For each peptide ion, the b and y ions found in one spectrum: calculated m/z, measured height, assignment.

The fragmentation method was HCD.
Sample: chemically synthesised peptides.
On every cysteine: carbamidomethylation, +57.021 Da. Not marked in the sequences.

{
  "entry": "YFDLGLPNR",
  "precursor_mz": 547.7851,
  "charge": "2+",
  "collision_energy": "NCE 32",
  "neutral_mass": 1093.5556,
  "mz_array": [175.119,289.162,311.139,335.206,386.215,426.166,499.299,556.320,596.271,669.404,709.356,784.431,931.500],
  "intensity_array": [6.1,1.1,16.1,0.4,35.1,39.7,10.7,75.3,1.5,45.4,0.3,100.0,16.8],
  "ann": ["y1","y2","b2","y6²⁺","y3","b3","y4","y5","b5","y6","b6","y7","y8"]
}

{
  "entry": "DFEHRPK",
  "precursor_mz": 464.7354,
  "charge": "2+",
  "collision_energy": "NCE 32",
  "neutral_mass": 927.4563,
  "mz_array": [147.113,244.166,333.688,400.267,407.222,537.326,666.368],
  "intensity_array": [80.0,28.7,44.7,37.2,47.6,100.0,84.4],
  "ann": ["y1","y2","y5²⁺","y3","y6²⁺","y4","y5"]
}

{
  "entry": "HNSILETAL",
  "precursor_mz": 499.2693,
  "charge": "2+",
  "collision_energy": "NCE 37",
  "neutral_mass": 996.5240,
  "mz_array": [132.102,203.139,226.616,252.109,283.158,304.187,339.141,398.203,452.225,565.309,694.352,795.400,866.437],
  "intensity_array": [79.7,41.6,2.6,82.6,3.0,2.3,54.0,2.9,100.0,93.5,47.5,10.7,2.2],
  "ann": ["y1","y2","b4²⁺","b2","b5²⁺","y3","b3","b7²⁺","b4","b5","b6","b7","b8"]
}